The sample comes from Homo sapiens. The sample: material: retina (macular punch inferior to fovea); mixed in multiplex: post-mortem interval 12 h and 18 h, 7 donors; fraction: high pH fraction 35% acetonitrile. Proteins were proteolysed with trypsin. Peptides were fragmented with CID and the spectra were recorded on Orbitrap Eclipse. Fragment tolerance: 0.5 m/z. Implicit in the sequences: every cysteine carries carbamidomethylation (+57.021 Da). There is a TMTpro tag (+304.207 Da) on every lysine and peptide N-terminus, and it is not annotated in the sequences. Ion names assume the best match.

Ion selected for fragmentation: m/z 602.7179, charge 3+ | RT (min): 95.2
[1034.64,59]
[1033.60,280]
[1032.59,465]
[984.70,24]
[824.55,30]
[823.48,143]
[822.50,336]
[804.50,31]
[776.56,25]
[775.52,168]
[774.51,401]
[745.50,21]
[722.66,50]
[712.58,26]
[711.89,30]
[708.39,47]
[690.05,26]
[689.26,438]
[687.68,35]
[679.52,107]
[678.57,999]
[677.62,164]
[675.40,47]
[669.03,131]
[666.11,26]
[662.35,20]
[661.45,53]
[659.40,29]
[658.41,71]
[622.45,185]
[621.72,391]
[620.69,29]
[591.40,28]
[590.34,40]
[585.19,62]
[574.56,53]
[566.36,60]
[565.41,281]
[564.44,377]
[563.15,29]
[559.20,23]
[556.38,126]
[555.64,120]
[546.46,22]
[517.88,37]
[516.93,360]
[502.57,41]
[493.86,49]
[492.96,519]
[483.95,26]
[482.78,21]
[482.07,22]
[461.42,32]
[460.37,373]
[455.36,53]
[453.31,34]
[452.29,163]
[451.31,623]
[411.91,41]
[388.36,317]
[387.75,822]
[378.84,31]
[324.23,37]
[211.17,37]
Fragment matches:
ion	m/z
y1 +K	451.31
y2 +L	564.44
y3 +L	677.62
y4 +P	774.51
y4²⁺	387.75
y6 +PL	984.70
y6²⁺	492.96
b4	675.40
b5 +F	822.50
b5²⁺	411.91
b6²⁺ +P	460.37
b7 +L	1032.59
b7²⁺	516.93
b9²⁺ +PL	621.72
b10²⁺ +L	678.57
b5-H2O	804.50
b8-H2O²⁺	556.38
a3	590.34
y1 isotope	452.29
y4 isotope	775.52
b5 isotope	823.48
b7 isotope	1033.60
ID: LAEGFPLPLLK
Confidence: confident, 99%
Modifications: only the fixed ones | Monoisotopic mass: 1805.1312 Da | Cleavages seen: 7 of 10 | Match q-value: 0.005 | Protein's organism: Homo sapiens | Measured neutral mass: 1805.132 Da | Order taken from the database: L1-G4